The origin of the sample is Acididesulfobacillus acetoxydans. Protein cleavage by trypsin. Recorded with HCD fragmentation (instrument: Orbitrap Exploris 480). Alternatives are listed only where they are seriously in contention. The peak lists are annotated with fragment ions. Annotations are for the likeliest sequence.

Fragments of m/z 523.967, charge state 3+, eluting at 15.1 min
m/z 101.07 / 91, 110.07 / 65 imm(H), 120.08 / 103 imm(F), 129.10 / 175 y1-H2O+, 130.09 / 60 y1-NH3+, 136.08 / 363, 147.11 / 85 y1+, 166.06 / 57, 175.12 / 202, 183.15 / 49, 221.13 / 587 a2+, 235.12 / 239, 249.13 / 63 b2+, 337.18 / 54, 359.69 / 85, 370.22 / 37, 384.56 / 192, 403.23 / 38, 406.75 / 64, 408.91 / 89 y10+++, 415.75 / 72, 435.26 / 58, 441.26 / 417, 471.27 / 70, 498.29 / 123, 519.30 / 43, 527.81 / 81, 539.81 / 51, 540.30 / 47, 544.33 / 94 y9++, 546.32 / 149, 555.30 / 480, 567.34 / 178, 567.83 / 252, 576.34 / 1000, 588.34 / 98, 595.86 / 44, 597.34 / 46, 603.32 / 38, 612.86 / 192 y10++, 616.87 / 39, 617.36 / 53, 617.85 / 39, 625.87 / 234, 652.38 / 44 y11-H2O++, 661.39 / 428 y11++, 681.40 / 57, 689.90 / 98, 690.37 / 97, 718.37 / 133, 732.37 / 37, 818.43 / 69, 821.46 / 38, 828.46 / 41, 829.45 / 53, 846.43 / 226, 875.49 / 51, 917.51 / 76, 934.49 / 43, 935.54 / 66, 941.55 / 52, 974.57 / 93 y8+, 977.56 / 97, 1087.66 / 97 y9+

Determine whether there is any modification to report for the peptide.
No, nothing to report.

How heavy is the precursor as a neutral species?
Using (m/z − 1.00728) × 3, the mass is 1568.879 Da.

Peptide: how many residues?
13 residues.

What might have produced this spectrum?
TFPHLVTDRDLKK, probability 99%
Looks chimeric with: RVGGANYQVPIEVRPERR (4+), giving y1+ 175.12, b4+ 370.22, b5+ 441.26, b6+ 555.30, b7+ 718.37, b8+ 846.43